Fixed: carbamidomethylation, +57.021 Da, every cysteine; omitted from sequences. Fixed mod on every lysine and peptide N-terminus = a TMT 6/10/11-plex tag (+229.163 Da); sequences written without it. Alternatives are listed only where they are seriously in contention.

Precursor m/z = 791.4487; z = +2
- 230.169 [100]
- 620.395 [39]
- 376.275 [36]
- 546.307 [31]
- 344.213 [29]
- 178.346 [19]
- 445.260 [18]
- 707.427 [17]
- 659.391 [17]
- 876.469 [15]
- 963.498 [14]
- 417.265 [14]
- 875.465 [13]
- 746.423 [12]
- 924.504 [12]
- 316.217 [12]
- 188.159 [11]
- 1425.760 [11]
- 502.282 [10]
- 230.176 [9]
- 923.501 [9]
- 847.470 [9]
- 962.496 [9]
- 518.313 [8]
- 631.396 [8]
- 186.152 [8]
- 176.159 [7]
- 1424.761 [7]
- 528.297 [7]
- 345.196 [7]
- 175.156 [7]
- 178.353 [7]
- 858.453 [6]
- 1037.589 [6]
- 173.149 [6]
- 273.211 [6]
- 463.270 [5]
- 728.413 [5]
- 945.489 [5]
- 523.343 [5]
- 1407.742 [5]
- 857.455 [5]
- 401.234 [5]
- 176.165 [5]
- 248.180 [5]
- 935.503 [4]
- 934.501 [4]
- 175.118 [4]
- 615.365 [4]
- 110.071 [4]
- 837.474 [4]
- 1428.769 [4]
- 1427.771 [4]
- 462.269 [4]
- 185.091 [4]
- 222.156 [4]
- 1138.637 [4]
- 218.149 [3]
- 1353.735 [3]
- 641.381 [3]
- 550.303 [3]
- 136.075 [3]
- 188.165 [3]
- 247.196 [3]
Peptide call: NTTLSESPFK
Estimated confidence: secure, 99%
PTMs: only the fixed ones
Chemical formula: C65[13C]8H118N14[15N]2O22
Calculated mass: 1580.8816 Da
Backbone bonds with an ion: 9 of 9
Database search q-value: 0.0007
Taxon: Homo sapiens
Cleavage: one end was not made by the enzyme
Explained peaks:
- 230.169 [100] "tag ion"
- 620.395 [39] "y3"
- 376.275 [36] "y1"
- 546.307 [31] "b3"
- 344.213 [29] "b1"
- 178.346 [19] "?"
- 445.260 [18] "b2"
- 707.427 [17] "y4"
- 659.391 [17] "b4"
- 876.469 [15] "?"
- 963.498 [14] "?"
- 417.265 [14] "a2"
- 875.465 [13] "b6"
- 746.423 [12] "b5"
- 924.504 [12] "?"
- 316.217 [12] "a1"
- 188.159 [11] "?"
- 1425.760 [11] "?"
- 502.282 [10] "?"
- 230.176 [9] "?"
- 923.501 [9] "y6"
- 847.470 [9] "a6"
- 962.496 [9] "b7"
- 518.313 [8] "a3"
- 631.396 [8] "a4"
- 186.152 [8] "?"
- 176.159 [7] "?"
- 1424.761 [7] "?"
- 528.297 [7] "b3-H2O"
- 345.196 [7] "?"
- 175.156 [7] "?"
- 178.353 [7] "?"
- 858.453 [6] "?"
- 1037.589 [6] "?"
- 173.149 [6] "?"
- 273.211 [6] "?"
- 463.270 [5] "?"
- 728.413 [5] "b5-H2O"
- 945.489 [5] "?"
- 523.343 [5] "y2"
- 1407.742 [5] "?"
- 857.455 [5] "b6-H2O"
- 401.234 [5] "?"
- 176.165 [5] "?"
- 248.180 [5] "?"
- 935.503 [4] "a7 iso1"
- 934.501 [4] "a7"
- 175.118 [4] "?"
- 615.365 [4] "?"
- 110.071 [4] "?"
- 837.474 [4] "?"
- 1428.769 [4] "?"
- 1427.771 [4] "?"
- 462.269 [4] "?"
- 185.091 [4] "internal SP"
- 222.156 [4] "?"
- 1138.637 [4] "?"
- 218.149 [3] "?"
- 1353.735 [3] "?"
- 641.381 [3] "b4-H2O"
- 550.303 [3] "?"
- 136.075 [3] "?"
- 188.165 [3] "?"
- 247.196 [3] "?"

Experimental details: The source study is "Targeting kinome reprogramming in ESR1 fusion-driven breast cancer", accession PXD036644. Species listed for the study: Homo sapiens and Mus musculus. Digestion: trypsin. Instrument used: LTQ Orbitrap. Fragmentation used: HCD.